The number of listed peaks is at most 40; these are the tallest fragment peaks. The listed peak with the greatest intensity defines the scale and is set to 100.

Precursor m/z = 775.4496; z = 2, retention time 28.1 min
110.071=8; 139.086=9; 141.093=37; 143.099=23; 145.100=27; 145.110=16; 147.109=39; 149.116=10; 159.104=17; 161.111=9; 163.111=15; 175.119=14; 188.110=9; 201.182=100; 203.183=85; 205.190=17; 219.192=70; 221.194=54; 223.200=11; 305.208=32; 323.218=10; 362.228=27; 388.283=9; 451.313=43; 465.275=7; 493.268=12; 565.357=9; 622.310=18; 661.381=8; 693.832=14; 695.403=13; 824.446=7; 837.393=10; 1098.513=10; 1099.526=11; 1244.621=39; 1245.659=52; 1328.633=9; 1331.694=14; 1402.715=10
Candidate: K(+304.21)FDEFQK(+304.21)
Confidence: tentative
Alternative assignments: n/a
Fragment ions: y(1) = 451.313, b(3) = 695.403, b(4) = 824.446

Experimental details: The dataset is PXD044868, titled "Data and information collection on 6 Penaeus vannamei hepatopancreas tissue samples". Sample origin: Penaeus vannamei. Sample conditions: material: hepatopancreas; treatment: white spot syndrome virus infection; time: 12 h post infection. Protease used: trypsin. Spectra were acquired on Q Exactive HF.